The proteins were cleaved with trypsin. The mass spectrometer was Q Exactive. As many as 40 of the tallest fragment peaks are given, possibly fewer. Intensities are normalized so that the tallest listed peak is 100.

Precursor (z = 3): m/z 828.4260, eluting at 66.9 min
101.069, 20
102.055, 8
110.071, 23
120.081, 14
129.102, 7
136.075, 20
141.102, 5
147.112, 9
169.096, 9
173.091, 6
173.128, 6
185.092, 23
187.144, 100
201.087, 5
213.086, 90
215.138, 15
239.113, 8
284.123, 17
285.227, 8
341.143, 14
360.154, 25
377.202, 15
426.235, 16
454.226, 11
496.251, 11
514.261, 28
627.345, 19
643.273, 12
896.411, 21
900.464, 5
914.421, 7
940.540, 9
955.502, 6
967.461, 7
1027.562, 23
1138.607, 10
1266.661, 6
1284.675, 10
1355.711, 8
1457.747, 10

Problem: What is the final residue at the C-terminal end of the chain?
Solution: Lysine, K.

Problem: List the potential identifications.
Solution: TLPDFPADGLTAEQSISLLHTEK, probability 99%

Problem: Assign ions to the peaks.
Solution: 147.112: y1, 377.202: y3, 514.261: y4, 627.345: y5, 940.540: y8, 1284.675: y11, 1355.711: y12, 955.502: y18++, 215.138: b2, 914.421: b9, 129.102: y1-H2O, 496.251: y4-H2O, 1138.607: y10-NH3, 1266.661: y11-H2O, 896.411: b9-H2O, 187.144: a2, 141.102: internal-PA-CO, 169.096: internal-PA, 173.091: internal-TA, 185.092: internal-PD-CO, 201.087: internal-AE, 213.086: internal-PD, 239.113: internal-HT, 284.123: internal-PAD, 341.143: internal-PADG, 360.154: internal-PDF, 454.226: internal-PADGL, 643.273: internal-PDFPAD, 101.069: imm Q, 102.055: imm E, 110.071: imm H, 120.081: imm F